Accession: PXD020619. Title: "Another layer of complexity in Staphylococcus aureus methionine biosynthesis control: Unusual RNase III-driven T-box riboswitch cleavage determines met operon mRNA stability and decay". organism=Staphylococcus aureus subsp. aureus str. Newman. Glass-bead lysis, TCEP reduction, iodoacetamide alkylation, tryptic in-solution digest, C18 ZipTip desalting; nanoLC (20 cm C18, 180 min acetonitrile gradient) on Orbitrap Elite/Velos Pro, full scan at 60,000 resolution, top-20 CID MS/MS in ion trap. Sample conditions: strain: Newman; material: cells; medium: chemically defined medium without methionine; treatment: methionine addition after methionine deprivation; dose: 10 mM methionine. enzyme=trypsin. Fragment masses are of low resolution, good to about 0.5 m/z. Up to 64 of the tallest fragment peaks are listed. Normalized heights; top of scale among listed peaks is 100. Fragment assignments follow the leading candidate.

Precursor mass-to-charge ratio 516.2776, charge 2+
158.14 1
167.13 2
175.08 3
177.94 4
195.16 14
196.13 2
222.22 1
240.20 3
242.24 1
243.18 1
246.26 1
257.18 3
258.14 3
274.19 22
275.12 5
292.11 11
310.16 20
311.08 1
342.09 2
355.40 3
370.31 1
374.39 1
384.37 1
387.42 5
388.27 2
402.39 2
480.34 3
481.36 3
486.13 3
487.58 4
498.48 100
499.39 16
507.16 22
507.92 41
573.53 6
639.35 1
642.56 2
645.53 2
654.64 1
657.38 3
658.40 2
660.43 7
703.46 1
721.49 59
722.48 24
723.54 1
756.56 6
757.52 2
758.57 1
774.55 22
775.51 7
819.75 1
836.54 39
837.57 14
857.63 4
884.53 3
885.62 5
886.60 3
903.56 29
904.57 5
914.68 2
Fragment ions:
y1 175.08
b2-H2O 240.20
y2 274.19
b3-NH3 355.40
y3 387.42
b5-H2O or y4-H2O 498.48
parent-H2O(2+) 507.16
y5 573.53
y6 660.43
y7-H2O 756.56
y7 774.55
y7 13C 775.51
b8 857.63
y8-H2O 885.62
y8 903.56
y8 13C 904.57
Suggested sequence: KENSGELVR
Estimated confidence: very strong, 99%
Could also be: none close
Mods: none
Calculated monoisotopic mass: 1030.5407 Da
Mass error: -0.1 ppm
Bonds covered: 7 of 8
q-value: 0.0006
Species: Staphylococcus aureus
Neutral mass: 1030.541 Da
Residues whose order the peaks leave open: G5-E6